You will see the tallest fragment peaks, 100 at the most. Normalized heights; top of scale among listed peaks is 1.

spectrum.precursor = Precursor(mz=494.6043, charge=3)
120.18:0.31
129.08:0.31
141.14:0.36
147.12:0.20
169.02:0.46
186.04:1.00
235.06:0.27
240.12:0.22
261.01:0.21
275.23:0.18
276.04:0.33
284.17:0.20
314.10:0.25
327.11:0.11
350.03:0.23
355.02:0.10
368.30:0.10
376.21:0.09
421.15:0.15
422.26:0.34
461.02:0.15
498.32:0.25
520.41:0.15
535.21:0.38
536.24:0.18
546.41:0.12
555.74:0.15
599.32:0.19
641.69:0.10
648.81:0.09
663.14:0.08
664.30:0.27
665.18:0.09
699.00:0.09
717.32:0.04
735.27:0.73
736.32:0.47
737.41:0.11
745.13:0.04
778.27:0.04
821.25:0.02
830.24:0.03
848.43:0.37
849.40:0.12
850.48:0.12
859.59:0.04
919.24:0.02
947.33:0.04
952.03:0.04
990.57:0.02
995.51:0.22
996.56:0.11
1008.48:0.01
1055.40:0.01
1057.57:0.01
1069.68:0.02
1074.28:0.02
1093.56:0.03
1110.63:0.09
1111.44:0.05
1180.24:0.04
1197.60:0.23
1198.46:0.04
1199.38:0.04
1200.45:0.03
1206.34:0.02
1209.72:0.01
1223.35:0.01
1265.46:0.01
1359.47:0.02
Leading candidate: ANVSDFLAEIFKK (99%)
Elemental formula: C69H108N16O20
Calculated monoisotopic mass: 1480.7926 Da
Precursor mass error: -1.0 ppm
Intensity explained: 61%
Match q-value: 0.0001
Peaks accounted for:
120.18 → Imm-F
129.08 → y1-H2O
147.12 → y1
169.02 → b2-NH3
186.04 → b2
275.23 → y2
355.02 → b4-NH3
368.30 → y6 2+
422.26 → y3
498.32 → y8 2+
535.21 → y4
536.24 → y4 isotope
555.74 → y9 2+
599.32 → y10 2+
648.81 → y11 2+
664.30 → y5
665.18 → y5 isotope
717.32 → y6-H2O
735.27 → y6
848.43 → y7
849.40 → y7 isotope
947.33 → b9
995.51 → y8
996.56 → y8 isotope
1093.56 → y9-NH3
1110.63 → y9
1111.44 → y9 isotope
1197.60 → y10
1198.46 → y10 isotope

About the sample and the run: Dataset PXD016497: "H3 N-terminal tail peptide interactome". The sample was taken from Xenopus laevis. The sample: material: egg extract; extract: biotinylated H3.3 N-terminal tail peptide pull-down, streptavidin beads. Proteins were subjected to digestion with trypsin. Instrument: Orbitrap Fusion; fragmentation: HCD. Fragment masses are of low resolution, good to about 0.5 m/z.